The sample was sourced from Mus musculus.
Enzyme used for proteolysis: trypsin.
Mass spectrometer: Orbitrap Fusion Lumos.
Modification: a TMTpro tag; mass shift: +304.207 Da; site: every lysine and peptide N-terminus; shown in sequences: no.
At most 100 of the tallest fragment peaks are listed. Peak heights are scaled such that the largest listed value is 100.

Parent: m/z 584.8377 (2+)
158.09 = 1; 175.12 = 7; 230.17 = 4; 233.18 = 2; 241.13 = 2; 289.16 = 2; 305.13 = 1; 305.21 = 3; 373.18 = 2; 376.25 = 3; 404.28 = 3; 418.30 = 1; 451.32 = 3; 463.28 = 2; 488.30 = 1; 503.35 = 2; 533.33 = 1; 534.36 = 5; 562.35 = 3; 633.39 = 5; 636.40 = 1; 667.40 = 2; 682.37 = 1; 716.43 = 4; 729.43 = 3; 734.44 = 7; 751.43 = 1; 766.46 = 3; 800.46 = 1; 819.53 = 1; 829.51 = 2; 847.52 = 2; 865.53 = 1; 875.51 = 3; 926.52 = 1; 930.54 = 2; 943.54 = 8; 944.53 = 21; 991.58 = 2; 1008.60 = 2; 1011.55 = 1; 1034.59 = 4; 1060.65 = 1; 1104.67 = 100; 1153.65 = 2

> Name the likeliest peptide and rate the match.
ASVATLM[Oxidation]R
Confidence: 99%
Also possible: none

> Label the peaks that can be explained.
175.12 is y(1); 376.25 is b(1); 463.28 is b(2); 562.35 is b(3); 633.39 is b(4); 734.44 is b(5); 847.52 is b(6); 158.09 is y(1)-NH3; 305.13 is y(2)-NH3; 729.43 is y(7)-CH4SO; 716.43 is b(5)-H2O; 829.51 is b(6)-H2O; 534.36 is a(3); 819.53 is a(6); 305.21 is tag ion

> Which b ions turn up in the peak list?
b1, b2, b3, b4, b5 and b6.

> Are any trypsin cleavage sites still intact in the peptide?
No site was missed.

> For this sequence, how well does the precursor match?
Theoretical m/z = 584.8376, thus error = +0.2 ppm.

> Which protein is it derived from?
Unconventional myosin-Ib (Myo1b, P46735), residues 576 to 583.